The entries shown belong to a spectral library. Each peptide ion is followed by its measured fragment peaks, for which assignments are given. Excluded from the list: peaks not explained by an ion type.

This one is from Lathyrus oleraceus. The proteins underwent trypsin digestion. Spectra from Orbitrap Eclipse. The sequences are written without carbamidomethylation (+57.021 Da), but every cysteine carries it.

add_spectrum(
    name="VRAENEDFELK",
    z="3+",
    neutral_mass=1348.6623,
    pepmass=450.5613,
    peaks=[(102.0548,28,"imm(E)"),(120.0807,69,"b2-17^2"),(129.1020,69,"y1-18"),(130.0859,48,"y1-17"),(147.1128,84,"y1"),(239.1504,46,"b2-17"),(256.1770,25,"b2"),(260.1971,68,"y2"),(371.2294,76,"y3-18"),(389.2399,75,"y3"),(392.1458,25,"internal EDF"),(428.2620,33,"a4"),(456.2573,76,"b4"),(536.3085,69,"y4"),(570.2997,100,"b5"),(651.3352,57,"y5"),(797.3423,37,"b7-17")]
)
Estimated confidence: very high

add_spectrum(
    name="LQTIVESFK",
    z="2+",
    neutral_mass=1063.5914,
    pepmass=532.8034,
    peaks=[(84.0442,4,"imm(E-18)"),(84.0805,4,"imm(K-17)"),(86.0961,55,"imm(L/I)"),(120.0807,5,"imm(F)"),(129.1019,8,"y1-18"),(130.0859,4,"y1-17"),(147.1127,9,"y1"),(187.1442,8,"internal TI-28"),(197.1284,3,"internal TI-18"),(215.1391,6,"internal TI"),(225.1236,20,"b2-17"),(229.1185,4,"internal VE"),(242.1502,31,"b2"),(294.1816,9,"y2"),(314.2077,4,"internal TIV"),(316.1508,4,"internal VES"),(325.1876,6,"b3-18"),(343.1980,6,"b3"),(381.2138,25,"y3"),(467.2565,17,"y8-18^2"),(492.2461,7,"y4-18"),(510.2568,24,"y4"),(609.3248,38,"y5"),(722.4089,21,"y6"),(805.4444,6,"y7-18"),(823.4557,100,"y7"),(933.5029,4,"y8-18"),(934.4878,16,"y8-17"),(951.5123,6,"y8")]
)
Estimated confidence: very high